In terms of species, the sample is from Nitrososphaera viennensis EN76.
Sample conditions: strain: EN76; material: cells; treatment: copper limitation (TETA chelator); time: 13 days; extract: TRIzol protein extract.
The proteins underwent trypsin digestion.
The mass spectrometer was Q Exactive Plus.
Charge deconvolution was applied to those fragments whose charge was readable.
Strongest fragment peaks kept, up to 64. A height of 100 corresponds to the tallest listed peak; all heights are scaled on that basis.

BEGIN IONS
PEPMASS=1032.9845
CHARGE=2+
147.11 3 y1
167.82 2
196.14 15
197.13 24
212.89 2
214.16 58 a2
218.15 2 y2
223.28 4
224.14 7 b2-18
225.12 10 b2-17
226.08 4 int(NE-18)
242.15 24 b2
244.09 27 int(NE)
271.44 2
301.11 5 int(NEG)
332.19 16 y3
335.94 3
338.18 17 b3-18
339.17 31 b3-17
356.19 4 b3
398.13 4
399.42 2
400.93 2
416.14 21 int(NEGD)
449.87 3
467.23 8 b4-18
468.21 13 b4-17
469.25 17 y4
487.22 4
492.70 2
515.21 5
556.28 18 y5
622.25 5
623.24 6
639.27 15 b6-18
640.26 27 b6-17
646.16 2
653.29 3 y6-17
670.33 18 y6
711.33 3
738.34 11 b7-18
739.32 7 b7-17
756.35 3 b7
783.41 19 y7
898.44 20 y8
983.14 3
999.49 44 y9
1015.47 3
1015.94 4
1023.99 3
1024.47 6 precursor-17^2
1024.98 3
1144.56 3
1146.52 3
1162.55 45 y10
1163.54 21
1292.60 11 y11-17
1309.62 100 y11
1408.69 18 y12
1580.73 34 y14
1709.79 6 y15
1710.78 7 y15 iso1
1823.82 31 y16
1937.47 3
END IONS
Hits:
1. QINEGDVFYTDINSHNAK: 99%
PTMs: none; Calculated monoisotopic mass: 2063.9548 Da; Precursor mass error: -0.2 ppm; Share of listed intensity explained: 84%; Backbone bonds with an ion: 15 of 17; Protein match: Probable translation initiation factor IF-2 (aIF-2, A0A060HQ01); Organism: Nitrososphaera viennensis; Neutral mass: 2063.954 Da